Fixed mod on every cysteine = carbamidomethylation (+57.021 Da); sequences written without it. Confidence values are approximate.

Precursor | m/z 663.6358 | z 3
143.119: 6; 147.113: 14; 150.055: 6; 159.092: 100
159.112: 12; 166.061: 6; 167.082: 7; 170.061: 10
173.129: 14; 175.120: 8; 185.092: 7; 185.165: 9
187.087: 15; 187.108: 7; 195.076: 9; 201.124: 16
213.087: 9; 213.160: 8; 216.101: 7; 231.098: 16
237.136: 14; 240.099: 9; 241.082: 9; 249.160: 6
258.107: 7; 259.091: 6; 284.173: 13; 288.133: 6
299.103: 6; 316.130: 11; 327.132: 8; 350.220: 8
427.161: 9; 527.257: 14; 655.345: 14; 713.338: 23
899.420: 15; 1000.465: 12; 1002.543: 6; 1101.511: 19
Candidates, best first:
1. EEWEQSVTTWWNEHK: very high, 99%
Modifications: none
Explained intensity: 66%
Backbone bonds with an ion: 8 of 14
Peak labels: y1 (147.113), y2 (284.173), y4 (527.257), y5 (713.338), y6 (899.420), y7 (1000.465), y8 (1101.511), b2 (259.091), b2-H2O (241.082), b3-H2O (427.161), a2 (231.098), internal SV-CO (159.112), internal VT-CO (173.129), internal SV (187.108), internal VT (201.124), internal EQ-H2O (240.099), internal EQ (258.107), internal TW (288.133), internal EW (316.130), W immonium (159.092)

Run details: Peptides were produced with trypsin as the protease. The measurements were made on Q Exactive HF.